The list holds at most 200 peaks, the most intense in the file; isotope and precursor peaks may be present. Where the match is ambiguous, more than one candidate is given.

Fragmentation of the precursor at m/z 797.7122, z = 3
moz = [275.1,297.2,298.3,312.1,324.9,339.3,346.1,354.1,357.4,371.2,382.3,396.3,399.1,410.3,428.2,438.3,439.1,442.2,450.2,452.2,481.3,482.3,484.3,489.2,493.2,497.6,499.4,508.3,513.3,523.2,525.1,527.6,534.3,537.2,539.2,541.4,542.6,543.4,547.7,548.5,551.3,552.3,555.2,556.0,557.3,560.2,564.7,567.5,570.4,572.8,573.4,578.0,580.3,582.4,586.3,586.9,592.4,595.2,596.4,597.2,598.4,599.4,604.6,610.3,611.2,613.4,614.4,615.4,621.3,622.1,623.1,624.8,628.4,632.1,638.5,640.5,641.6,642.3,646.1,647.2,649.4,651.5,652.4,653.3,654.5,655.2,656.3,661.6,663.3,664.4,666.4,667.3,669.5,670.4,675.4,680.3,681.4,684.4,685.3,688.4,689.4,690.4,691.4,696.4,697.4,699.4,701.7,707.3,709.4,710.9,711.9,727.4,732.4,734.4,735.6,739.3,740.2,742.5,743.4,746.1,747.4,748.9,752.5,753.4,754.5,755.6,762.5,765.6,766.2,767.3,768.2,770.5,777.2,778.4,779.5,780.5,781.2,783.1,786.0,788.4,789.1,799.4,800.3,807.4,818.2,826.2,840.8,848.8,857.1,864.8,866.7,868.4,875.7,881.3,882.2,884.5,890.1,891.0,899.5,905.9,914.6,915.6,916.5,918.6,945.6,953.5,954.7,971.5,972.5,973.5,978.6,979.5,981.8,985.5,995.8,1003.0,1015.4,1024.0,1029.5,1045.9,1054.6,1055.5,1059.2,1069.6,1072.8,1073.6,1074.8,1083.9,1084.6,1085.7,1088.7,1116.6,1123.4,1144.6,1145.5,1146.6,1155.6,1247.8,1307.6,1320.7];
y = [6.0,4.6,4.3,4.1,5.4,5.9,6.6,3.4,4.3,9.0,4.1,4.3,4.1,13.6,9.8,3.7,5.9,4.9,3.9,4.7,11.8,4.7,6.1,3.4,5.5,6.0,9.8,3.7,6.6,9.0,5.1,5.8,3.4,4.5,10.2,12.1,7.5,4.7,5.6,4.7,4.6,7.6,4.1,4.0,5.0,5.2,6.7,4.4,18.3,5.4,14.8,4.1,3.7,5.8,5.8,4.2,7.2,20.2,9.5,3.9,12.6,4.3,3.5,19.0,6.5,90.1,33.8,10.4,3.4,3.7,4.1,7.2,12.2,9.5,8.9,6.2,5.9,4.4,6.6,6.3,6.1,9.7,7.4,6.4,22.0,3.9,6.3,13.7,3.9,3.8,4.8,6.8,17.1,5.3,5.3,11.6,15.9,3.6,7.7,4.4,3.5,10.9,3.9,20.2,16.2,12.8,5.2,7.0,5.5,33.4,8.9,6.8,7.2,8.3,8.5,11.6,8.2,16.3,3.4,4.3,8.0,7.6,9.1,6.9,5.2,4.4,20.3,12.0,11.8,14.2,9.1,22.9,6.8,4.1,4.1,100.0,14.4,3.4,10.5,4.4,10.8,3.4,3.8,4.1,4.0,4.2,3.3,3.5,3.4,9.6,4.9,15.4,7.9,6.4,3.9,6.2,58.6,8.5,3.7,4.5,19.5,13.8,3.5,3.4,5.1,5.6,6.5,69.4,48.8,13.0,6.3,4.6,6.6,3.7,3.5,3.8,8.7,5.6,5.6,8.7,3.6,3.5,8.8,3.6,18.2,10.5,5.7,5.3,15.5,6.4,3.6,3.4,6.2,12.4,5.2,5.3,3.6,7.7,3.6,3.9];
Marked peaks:
mz,ion
613.4,y7
742.5,y8
914.6,y10
971.5,y11
1084.6,y12
1247.8,y13
551.3,b5
1144.6,b11
1307.6,b12
654.5,b12++
710.9,b13++
739.3,b14++
890.1,b17++
1059.2,b21++
523.2,b10++ or a5
614.4,y7 isotope
743.4,y8 isotope
915.6,y10 isotope
972.5,y11 isotope
1085.7,y12 isotope
1145.5,b11 isotope
Peptide call: YGENSHQSAAVYLGDGEPGLAGAK
Confidence: 90%
Modified residues: none; Formula: C103H155N29O37; Mass error: +0.4 ppm; Matched intensity: 27%; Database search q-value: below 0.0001; Organism: Cutibacterium granulosum; Measured neutral mass: 2390.115 Da; Order taken from the database: Y1-S5, H6-V11, D15-G16, P18-A21, G22-K24

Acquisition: The sample originates from Cutibacterium granulosum DSM 20700. For digestion, trypsin was used. Which instrument and fragmentation? Orbitrap Fusion Lumos and CID. Fragment m/z values are accurate only to about 0.5.